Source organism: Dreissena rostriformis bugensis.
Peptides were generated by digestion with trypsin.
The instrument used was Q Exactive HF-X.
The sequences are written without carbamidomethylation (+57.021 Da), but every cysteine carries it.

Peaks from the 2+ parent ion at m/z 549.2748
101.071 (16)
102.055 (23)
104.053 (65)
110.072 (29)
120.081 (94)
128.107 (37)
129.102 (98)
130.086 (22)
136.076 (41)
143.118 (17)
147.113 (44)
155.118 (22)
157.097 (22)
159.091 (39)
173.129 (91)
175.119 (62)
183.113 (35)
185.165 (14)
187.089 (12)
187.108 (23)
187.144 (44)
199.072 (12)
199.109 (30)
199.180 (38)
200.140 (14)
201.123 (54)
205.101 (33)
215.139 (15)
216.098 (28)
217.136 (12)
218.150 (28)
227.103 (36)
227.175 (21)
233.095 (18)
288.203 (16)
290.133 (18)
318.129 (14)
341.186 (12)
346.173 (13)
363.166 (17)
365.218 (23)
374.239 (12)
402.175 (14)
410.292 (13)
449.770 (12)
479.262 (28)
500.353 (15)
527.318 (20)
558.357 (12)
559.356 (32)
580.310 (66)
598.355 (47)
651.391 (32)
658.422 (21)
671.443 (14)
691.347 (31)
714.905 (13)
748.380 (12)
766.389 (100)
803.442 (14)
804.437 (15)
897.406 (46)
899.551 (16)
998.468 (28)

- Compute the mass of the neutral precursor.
  1096.535 Da, calculated as (m/z − 1.00728) × 2.

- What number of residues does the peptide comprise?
  The peptide is 9 residues long.

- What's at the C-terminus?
  K (lysine).

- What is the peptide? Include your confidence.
  VTMWTNFAK
Match probability: 0.99

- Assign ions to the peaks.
  Imm-M = 104.05 | Imm-F = 120.08 | y(1)-H2O = 129.10 | y(1)-NH3 = 130.09 | y(1) = 147.11 | Imm-W = 159.09 | a(2) = 173.13 | b(2)-H2O = 183.11 | y(2)-H2O = 200.14 | b(2) = 201.12 | y(2) = 218.15 | int(TNF) = 363.17 | y(3) = 365.22 | int(WTN) = 402.18 | y(4) = 479.26 | y(5) = 580.31 | y(6)-H2O = 748.38 | y(6) = 766.39